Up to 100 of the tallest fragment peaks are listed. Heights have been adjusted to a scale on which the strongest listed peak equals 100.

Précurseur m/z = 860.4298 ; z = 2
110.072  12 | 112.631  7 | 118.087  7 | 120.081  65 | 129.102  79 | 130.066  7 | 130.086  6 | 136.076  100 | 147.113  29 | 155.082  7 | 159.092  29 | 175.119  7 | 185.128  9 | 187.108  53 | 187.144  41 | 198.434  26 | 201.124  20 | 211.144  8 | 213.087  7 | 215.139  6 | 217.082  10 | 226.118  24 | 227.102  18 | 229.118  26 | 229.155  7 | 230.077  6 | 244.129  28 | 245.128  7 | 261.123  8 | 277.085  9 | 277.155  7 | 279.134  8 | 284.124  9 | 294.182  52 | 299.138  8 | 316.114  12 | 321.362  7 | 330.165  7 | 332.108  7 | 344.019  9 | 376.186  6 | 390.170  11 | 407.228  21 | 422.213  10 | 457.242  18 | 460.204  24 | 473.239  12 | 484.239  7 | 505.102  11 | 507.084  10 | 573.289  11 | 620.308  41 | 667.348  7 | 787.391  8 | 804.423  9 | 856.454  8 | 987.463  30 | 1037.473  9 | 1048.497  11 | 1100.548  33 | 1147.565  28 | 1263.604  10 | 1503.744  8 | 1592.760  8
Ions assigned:
- 147.113: y1 +K
- 294.182: y2 +F
- 457.242: y3 +Y
- 620.308: y4 +Y
- 804.423: y6 +AI
- 1048.497: y8 +DE
- 1147.565: y9 +V
- 244.129: b2 +KD
- 460.204: b4 +TD
- 573.289: b5 +I
- 787.391: b7 +VD
- 987.463: b9 +EA
- 1100.548: b10 +I
- 1263.604: b11 +Y
- 129.102: y1-H2O
- 130.086: y1-NH3
- 277.155: y2-NH3
- 226.118: b2-H2O
- 227.102: b2-NH3
- 185.128: AI internal
- 201.124: DI-CO internal
- 217.082: DT internal
- 229.118: DI internal
- 316.114: DEA internal
- 330.165: TDI internal
- 332.108: DTD internal
- 120.081: Imm-F
- 136.076: Imm-Y
Assignment: KDTDIVDEAIYYFK (99%)
Elemental formula: C80H118N16O26; Precursor error: +2.7 ppm; Protein: Actin-related protein 2/3 complex subunit 3 (ARPC3, O15145); Neutral mass: 1718.845 Da

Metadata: Sampled organism(s): Homo sapiens. The sample: material: sputum. Proteolysis was carried out with trypsin. Mass spectrometer used: Q Exactive HF.